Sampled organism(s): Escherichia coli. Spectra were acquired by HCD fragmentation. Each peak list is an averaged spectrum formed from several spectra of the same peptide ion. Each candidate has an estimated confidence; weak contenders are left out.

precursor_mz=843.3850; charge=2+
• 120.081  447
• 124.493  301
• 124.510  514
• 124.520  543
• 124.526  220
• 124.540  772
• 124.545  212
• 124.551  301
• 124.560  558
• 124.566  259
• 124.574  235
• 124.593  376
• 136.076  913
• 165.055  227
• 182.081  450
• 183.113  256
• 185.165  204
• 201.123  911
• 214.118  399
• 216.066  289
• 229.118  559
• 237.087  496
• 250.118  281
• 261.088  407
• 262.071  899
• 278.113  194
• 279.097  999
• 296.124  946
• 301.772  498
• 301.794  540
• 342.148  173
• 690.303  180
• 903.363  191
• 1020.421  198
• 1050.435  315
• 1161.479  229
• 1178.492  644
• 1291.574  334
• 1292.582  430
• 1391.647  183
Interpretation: EVMEYHNFQLVNY
Match probability: 99%
PTMs: none | Formula: C77H108N18O23S | Share of listed intensity explained: 49% | Backbone bonds with an ion: 7 of 12 | Protein match: Adenylosuccinate synthetase (purA, P0A7D4) | Order taken from the database: E1-V2, M3-N7
Peak identities:
ion	m/z
immonium F	120.081
immonium Y	136.076
y1+	182.081
a2+	201.123
int(VN)	214.118
b2+	229.118
int(ME)	261.088
y2-H2O+	278.113
y2-NH3+	279.097
y2+	296.124
b3-H2O+	342.148
b7+	903.363
b8+	1050.435
b9+	1178.492
b10+	1291.574
b10+ isotope	1292.582